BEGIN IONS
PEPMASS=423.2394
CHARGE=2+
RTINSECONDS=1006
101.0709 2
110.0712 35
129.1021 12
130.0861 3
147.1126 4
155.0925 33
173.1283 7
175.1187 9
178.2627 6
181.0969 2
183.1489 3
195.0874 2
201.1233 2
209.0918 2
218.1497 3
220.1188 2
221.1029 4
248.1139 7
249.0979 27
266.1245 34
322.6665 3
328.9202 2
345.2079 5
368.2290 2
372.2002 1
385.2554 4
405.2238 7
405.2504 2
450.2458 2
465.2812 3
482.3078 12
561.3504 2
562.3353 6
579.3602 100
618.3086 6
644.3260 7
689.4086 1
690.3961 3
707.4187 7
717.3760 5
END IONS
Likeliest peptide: KVGDDIAK
Probability: 90%
PTMs: none
Calculated mass: 844.4654 Da
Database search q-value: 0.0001
Precursor neutral mass: 844.464 Da
Stretches of unproven order: G3-I6
Interpreted peaks: 147.11 y1, 218.15 y2, 618.31 y6, 717.38 y7, 129.10 y1-H2O, 130.09 y1-NH3, 201.12 y2-NH3
Another precursor seems to contribute: HQPPPIR (2+, m/z 422.74): 175.12 y1, 266.12 b2, 385.26 y3, 482.31 y4, 579.36 y5, 707.42 y6

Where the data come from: Sample details: organism: Papio (baboon). The proteins underwent trypsin digestion. Instrument = Orbitrap Fusion Lumos; fragmentation = HCD.